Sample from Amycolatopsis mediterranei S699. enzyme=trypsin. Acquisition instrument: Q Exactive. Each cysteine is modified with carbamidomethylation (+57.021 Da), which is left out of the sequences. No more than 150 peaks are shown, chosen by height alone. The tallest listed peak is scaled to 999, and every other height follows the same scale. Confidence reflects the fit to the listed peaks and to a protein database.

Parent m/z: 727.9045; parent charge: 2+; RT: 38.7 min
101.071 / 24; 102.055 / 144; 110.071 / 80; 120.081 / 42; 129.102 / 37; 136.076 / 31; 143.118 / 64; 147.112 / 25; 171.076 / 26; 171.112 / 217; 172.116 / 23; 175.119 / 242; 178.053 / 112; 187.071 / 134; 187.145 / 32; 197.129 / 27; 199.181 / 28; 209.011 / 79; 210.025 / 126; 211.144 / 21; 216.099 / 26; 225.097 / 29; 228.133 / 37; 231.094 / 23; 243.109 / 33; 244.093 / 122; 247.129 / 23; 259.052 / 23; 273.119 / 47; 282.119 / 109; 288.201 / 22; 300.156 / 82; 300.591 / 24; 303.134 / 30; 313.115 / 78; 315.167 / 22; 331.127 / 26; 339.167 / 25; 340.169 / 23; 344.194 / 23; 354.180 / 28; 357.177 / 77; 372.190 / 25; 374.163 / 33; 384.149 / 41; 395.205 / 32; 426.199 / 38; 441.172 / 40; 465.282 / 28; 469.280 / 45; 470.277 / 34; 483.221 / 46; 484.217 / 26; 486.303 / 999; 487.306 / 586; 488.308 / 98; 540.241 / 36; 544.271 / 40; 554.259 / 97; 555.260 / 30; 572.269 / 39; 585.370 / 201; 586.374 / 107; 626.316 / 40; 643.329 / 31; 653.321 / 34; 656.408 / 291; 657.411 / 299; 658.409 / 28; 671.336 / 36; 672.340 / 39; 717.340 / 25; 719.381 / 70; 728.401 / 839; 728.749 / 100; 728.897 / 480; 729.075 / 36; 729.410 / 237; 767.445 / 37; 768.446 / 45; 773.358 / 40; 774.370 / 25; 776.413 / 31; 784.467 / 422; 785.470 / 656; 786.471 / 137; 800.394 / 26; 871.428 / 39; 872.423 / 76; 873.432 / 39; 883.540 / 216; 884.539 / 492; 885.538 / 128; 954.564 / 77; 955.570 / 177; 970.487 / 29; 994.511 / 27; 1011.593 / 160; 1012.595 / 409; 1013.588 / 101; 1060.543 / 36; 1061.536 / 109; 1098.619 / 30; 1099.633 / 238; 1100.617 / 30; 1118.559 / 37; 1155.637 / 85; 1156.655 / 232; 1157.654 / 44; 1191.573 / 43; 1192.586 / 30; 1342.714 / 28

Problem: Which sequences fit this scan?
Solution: LGEGSGAVQAVPTLR
Certainty: 0.99

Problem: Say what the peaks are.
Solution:
175.119 y1+ +R
288.201 y2+ +L
486.303 y4+ +PT
585.370 y5+ +V
656.408 y6+ +A
784.467 y7+ +Q
883.540 y8+ +V
954.564 y9+ +A
1011.593 y10+ +G
1098.619 y11+ +S
1155.637 y12+ +G
171.112 b2+ +LG
300.156 b3+ +E
357.177 b4+ +G
572.269 b7+ +SGA
671.336 b8+ +V
469.280 y4-NH3+
767.445 y7-NH3+
339.167 b4-H2O+
426.199 b5-H2O+
483.221 b6-H2O+
554.259 b7-H2O+
653.321 b8-H2O+
143.118 a2+
544.271 a7+
719.381 parent-NH3++
187.071 internal GE
197.129 internal VP
216.099 internal SGA
228.133 internal VQ
244.093 internal GEG
273.119 internal GSGA
315.167 internal SGAV
101.071 immonium Q
102.055 immonium E
172.116 b2+ isotope
487.306 y4+ isotope
488.308 y4+ 2nd isotope
555.260 b7-H2O+ isotope
586.374 y5+ isotope

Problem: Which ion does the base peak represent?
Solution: What appears at m/z 486.303 is y4+, namely the last 4 residues (PTLR), charge 1+.